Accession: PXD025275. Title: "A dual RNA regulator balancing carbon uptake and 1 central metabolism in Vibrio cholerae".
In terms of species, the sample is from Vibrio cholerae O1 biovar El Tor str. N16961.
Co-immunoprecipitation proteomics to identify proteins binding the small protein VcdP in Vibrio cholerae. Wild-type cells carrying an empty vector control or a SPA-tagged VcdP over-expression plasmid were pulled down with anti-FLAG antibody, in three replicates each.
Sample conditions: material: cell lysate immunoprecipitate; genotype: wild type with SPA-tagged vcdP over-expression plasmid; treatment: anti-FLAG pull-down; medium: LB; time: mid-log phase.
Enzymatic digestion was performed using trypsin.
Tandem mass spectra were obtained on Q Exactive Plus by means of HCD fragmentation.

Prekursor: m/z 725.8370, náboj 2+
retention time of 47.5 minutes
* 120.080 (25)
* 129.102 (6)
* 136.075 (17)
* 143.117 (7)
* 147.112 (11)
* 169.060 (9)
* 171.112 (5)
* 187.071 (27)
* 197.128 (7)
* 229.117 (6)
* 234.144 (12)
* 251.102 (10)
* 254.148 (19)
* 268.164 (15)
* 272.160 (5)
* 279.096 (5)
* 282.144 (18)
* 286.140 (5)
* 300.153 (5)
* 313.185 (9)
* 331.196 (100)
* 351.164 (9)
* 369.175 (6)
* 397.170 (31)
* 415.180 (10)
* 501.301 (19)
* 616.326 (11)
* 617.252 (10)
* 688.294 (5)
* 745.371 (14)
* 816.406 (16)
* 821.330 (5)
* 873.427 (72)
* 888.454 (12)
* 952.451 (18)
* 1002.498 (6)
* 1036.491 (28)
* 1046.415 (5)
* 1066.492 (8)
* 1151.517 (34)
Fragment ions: y1 +K at 147.112; y2 +S at 234.144; y3 +P at 331.196; y5 +GL at 501.301; y6 +D at 616.326; y7 +E at 745.371; y8 +A at 816.406; y9 +G at 873.427; y10 +Y at 1036.491; y11 +D at 1151.517; b2 +EG at 187.071; b3 +I at 300.153; b4 +D at 415.180; y1-H2O at 129.102; y3-H2O at 313.185; b2-H2O at 169.060; b3-H2O at 282.144; b4-H2O at 397.170; b6-H2O at 617.252; b7-H2O at 688.294; a3 at 272.160; int. GI-CO at 143.117; int. GI at 171.112; int. ID at 229.117; int. DY-CO at 251.102; int. GLP at 268.164; int. DY at 279.096; int. GID at 286.140; imm Y at 136.075
Rank 1: EGIDYGAEDGLPSK
Confidence in the match: confident, 99%
Not ruled out: none
PTMs: none
Calculated mass: 1449.6624 Da
Precursor mass error: -2.0 ppm
Bonds covered: 11 of 13
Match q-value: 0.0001
Source protein: protein-N(pi)-phosphohistidine--D-fructose phosphotransferase (VC_1826, Q9KR21)
Location: 84-97
Protein's organism: Vibrio cholerae
Order taken from the database: E1-G2, G10-L11